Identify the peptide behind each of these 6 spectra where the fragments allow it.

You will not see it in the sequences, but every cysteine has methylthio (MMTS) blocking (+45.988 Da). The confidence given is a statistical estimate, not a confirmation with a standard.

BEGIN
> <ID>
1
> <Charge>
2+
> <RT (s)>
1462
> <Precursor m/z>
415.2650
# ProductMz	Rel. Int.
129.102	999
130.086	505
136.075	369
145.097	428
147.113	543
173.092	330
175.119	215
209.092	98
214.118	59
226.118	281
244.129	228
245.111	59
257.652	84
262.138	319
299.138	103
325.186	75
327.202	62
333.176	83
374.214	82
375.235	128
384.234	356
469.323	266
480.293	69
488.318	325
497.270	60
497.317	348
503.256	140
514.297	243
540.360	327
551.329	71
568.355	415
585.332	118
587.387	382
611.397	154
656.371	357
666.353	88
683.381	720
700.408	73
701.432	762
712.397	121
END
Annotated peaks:
701.432 y(6)
587.387 y(5)
488.318 y(4)
226.118 b(2)-NH3
175.119 y(1)
375.235 y(3)
325.186 b(3)-NH3
327.202 internal NVL
Rank 1: KNVLISR
Reliability: secure, 99%
Competing matches: -
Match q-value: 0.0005
Precursor neutral mass: 828.515 Da
Probably mixed in: RVQLADK (2+, m/z 415.25): y(1) 147.113, y(2) 262.138, y(3) 333.176, b(3) 384.234, b(4) 497.317, b(5) 568.355, b(6) 683.381

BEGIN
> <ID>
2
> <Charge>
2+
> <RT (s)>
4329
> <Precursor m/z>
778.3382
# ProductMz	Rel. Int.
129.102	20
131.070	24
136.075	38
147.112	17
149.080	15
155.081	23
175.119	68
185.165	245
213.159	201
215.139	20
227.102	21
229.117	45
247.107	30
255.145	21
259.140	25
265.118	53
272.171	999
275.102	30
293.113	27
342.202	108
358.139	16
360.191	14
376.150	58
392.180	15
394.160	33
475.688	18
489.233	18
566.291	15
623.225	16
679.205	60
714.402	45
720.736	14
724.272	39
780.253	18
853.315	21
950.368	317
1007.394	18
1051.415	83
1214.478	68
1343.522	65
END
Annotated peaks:
272.171 y(2)
950.368 y(8)
185.165 a(2)
213.159 b(2)
342.202 b(3)
1051.415 y(9)
175.119 y(1)
1214.478 y(10)
1343.522 y(11)
679.205 internal PETSCD
376.150 internal EYT-H2O
265.118 internal YT
229.117 internal VE
724.272 y(6)
136.075 Y immonium
394.160 internal EYT
275.102 internal EY-H2O
247.107 internal YT-H2O
293.113 internal EY
227.102 internal PE
255.145 y(2)-NH3
853.315 y(7)
475.688 y(8)++
623.225 y(5)
392.180 internal VEY
Rank 1: LVEYTPETSCDPR
Reliability: secure, 99%
Competing matches: -
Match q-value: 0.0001
Precursor neutral mass: 1554.662 Da

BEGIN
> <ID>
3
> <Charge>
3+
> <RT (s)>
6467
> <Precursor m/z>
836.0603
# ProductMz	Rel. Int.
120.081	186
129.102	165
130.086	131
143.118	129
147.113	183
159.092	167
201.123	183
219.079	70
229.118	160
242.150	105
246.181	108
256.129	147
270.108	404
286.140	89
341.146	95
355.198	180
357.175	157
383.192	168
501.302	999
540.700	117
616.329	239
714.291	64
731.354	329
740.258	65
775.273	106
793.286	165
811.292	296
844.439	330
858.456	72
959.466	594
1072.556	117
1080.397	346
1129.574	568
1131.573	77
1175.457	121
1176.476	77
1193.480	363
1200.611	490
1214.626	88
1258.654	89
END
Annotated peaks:
501.302 y(5)
959.466 y(9)
1129.574 y(11)
1200.611 y(12)
270.108 internal PGD
1193.480 b(12)
1080.397 b(11)
844.439 y(8)
731.354 y(7)
811.292 b(8)
616.329 y(6)
147.113 y(1)
201.123 internal DL-CO
355.198 internal PSAV
383.192 internal PGDL
793.286 b(8)-H2O
129.102 y(1)-H2O
229.118 internal DL
357.175 y(7)-H2O++
256.129 internal PSA
130.086 y(1)-NH3
1072.556 y(10)
246.181 y(2)
242.150 y(5)-H2O++
341.146 internal APGD
286.140 internal GDL
219.079 b(2)
740.258 b(7)
Rank 1: MSEGSTM(+15.99)APGDLIAGLDLDDPSAVK
Reliability: favoured, 70%
Competing matches: M(+15.99)SEGSTMAPGDLIAGLDLDDPSAVK (outside chance, 25%)
Precursor neutral mass: 2505.159 Da

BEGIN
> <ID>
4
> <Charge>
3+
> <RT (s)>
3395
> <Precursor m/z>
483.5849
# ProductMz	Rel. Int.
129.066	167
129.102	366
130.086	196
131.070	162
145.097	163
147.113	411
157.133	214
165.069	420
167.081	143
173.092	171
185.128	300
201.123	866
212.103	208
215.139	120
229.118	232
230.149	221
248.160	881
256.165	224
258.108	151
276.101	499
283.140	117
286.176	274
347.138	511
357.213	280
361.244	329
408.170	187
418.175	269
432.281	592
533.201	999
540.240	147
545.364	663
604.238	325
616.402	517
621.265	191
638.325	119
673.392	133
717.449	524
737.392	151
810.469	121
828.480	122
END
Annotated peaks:
533.201 b(5)
248.160 y(2)
545.364 y(5)
432.281 y(4)
717.449 y(7)
616.402 y(6)
347.138 b(3)
276.101 b(2)
147.113 y(1)
129.102 y(1)-H2O
361.244 y(3)
604.238 b(6)
185.128 internal AL
357.213 internal TALA
286.176 internal TAL
418.175 b(4)
256.165 internal ALA
230.149 y(2)-H2O
157.133 internal AL-CO
212.103 b(2)-CH4SO
130.086 y(1)-NH3
173.092 internal TA
145.097 internal TA-CO
258.108 internal AAD
540.240 b(6)-CH4SO
828.480 y(8)-NH3
215.139 internal IT
283.140 b(3)-CH4SO
Rank 1: M(+15.99)QAADAQTALAITK
Reliability: secure, 99%
Competing matches: -
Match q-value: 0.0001
Precursor neutral mass: 1447.733 Da

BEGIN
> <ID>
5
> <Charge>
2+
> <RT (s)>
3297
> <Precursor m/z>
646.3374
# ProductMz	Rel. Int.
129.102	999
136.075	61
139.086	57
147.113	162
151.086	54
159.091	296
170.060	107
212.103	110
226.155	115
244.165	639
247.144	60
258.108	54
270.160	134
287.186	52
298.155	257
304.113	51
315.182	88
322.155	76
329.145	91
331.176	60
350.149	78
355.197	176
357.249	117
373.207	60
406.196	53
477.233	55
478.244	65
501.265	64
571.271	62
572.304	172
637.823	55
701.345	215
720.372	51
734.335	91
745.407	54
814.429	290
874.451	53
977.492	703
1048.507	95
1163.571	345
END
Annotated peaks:
129.102 y(1)-H2O
977.492 y(8)
244.165 y(2)
1163.571 y(9)
159.091 W immonium
814.429 y(7)
298.155 b(2)-NH3
701.345 y(6)
355.197 y(3)-H2O
572.304 y(5)
147.113 y(1)
226.155 y(2)-H2O
1048.507 b(8)
329.145 internal EAQ
315.182 b(2)
350.149 internal WY
322.155 internal WY-CO
478.244 b(3)
501.265 y(4)
136.075 Y immonium
373.207 y(3)
637.823 precursor-NH3++
477.233 internal YLEA
258.108 internal QE
406.196 internal YLE
287.186 a(2)
720.372 b(5)
Rank 1: KWYLEAQEPK
Reliability: secure, 99%
Competing matches: -
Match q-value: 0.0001
Precursor neutral mass: 1290.660 Da

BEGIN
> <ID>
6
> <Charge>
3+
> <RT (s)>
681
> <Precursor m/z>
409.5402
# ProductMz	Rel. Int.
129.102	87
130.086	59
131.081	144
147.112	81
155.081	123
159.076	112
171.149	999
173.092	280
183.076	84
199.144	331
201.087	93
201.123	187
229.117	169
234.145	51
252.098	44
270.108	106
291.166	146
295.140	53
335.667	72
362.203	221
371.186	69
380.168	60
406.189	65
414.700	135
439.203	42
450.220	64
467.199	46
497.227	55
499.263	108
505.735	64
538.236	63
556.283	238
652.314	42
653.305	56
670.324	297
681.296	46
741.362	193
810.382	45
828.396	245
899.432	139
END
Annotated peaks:
171.149 a(2)
199.144 b(2)
670.324 y(7)
173.092 y(4)-NH3++
828.396 y(9)
556.283 y(6)
362.203 y(4)
741.362 y(8)
201.123 internal VE-CO
229.117 internal VE
291.166 y(3)
131.081 internal AS-CO
899.432 y(10)
414.700 y(9)++
159.076 internal AS
499.263 y(5)
201.087 internal EA
129.102 y(1)-H2O
183.076 internal EA-H2O
147.112 y(1)
335.667 y(7)++
371.186 y(8)++
406.189 y(9)-NH3++
505.735 y(11)-H2O++
450.220 y(10)++
380.168 internal ANGH
130.086 y(1)-NH3
653.305 y(7)-NH3
234.145 y(2)
810.382 y(9)-H2O
652.314 y(7)-H2O
Rank 1: VVEASANGHAGSK
Reliability: secure, 99%
Competing matches: -
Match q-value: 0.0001
Precursor neutral mass: 1225.599 Da

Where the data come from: The sample originates from Marchantia polymorpha. Proteolysis was carried out with trypsin. These are HCD spectra acquired on Orbitrap Exploris 480.